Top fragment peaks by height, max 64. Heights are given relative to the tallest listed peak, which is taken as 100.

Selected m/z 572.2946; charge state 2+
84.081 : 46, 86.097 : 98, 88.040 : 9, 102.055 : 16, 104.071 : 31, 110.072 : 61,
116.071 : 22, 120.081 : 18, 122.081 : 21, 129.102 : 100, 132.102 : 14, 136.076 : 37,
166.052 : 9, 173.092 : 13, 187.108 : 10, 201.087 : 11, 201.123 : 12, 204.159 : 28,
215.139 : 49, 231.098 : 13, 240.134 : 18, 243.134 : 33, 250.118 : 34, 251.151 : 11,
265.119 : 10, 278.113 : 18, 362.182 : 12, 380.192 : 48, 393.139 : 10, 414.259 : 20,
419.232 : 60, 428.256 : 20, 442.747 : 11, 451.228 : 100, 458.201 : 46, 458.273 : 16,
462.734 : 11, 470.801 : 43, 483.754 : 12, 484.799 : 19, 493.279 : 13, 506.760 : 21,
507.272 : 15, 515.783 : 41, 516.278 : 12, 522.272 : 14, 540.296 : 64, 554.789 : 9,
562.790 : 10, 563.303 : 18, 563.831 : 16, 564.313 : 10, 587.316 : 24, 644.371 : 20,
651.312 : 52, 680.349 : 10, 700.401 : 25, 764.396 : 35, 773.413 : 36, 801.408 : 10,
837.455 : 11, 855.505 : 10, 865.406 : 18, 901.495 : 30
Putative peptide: LEHLEM(ox)RSL 99%
Modifications: oxidation on M6; Precursor mass error: -0.7 ppm; Backbone bonds with an ion: 5 of 8; Protein match: DNA polymerase epsilon catalytic subunit A (POLE, Q07864); Residues: 1465-1473; Organism: Homo sapiens; Order not shown by the fragments: L1-E2, M6-S8
Identified fragments: immonium L/I (86.10) | immonium E (102.06) | immonium H (110.07) | y1 (132.10) | y2-H2O (201.12) | a2 (215.14) | b2 (243.13) | b3-H2O (362.18) | b3 (380.19) | y7-CH4SO^2+ (419.23) | y7^2+ (451.23) | y4-CH4SO (458.27) | b4 (493.28) | y4 (522.27) | p-CH4SO^2+ (540.30) | y5-CH4SO (587.32) | y5 (651.31) | y6-CH4SO (700.40) | y6 (764.40) | y7-CH4SO (837.46)

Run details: In terms of species, the sample is from Homo sapiens. Sample details: strain: HMy2.C1R transfected with HLA-B*40:02; material: B lymphoblastoid cells; extract: HLA class I-bound peptides (W6/32 immunoaffinity, acid elution). Keep in mind that nobody digested this sample with a protease before measuring it. Spectra were acquired by HCD fragmentation; the instrument was Q Exactive.